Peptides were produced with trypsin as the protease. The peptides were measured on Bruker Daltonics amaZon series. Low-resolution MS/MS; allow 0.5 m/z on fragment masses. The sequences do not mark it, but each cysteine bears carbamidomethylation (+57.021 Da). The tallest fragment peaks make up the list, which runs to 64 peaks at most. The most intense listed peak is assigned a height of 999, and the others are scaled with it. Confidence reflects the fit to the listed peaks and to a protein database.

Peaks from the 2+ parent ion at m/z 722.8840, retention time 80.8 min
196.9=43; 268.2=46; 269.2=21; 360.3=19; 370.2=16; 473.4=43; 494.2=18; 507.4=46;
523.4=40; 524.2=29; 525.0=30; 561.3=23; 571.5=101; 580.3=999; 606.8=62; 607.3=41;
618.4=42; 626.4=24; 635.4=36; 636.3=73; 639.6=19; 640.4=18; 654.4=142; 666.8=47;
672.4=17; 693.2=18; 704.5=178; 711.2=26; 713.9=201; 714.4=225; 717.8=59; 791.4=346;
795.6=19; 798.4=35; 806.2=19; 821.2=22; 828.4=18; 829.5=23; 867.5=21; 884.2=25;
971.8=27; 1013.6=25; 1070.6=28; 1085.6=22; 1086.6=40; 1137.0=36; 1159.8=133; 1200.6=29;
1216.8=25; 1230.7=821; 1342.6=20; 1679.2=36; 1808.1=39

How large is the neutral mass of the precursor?
1443.753 Da, from (m/z − 1.00728) × 2.

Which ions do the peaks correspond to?
y3 +NVK (360.3), y4 +L (473.4), y7 +SGS (704.5), y8 +S (791.4), y12 (1159.8), y12^2+ (580.3), y13 +A (1230.7), b7 (654.4), b9 +SS (828.4), b12 +GSL (1085.6), y12-H2O^2+ (571.5), y13-H2O^2+ (606.8), b3-H2O (268.2), b7-H2O (636.3), b10-H2O (867.5), a7 (626.4), precursor-H2O^2+ (713.9)

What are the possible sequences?
ITAPGTISSGSLNVK (99%)

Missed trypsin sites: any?
None present.

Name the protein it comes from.
DUF4114 (dnm_005990, A0A975GKK0), residues 119 to 133.

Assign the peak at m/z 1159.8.
m/z 1159.8 is y12: the last 12 residues (PGTISSGSLNVK), charge 1+.

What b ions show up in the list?
b7, b9 and b12.